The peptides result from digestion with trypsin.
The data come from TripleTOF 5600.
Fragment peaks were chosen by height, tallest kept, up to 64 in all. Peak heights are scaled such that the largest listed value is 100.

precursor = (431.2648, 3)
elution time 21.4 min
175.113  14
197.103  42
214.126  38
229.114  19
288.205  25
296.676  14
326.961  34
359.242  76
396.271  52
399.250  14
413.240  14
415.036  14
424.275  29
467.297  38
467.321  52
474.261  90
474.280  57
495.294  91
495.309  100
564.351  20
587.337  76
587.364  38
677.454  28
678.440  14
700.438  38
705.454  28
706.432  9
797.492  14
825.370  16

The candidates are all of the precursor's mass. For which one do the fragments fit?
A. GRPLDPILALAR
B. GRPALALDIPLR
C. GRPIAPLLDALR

C, namely GRPIAPLLDALR. Count of matched b and y ions: 3 for A, 5 for B and 11 for C.

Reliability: very high
Labelled peaks: y2 at 288.205; y3 at 359.242; y4 at 474.261; y6 at 700.438; y7 at 797.492; y7(2+) at 399.250; b2 at 214.126; b4 at 424.275; b5 at 495.309; b6(2+) at 296.676; b7 at 705.454; b2-NH3 at 197.103; a4 at 396.271; a7 at 677.454; int LLDA at 413.240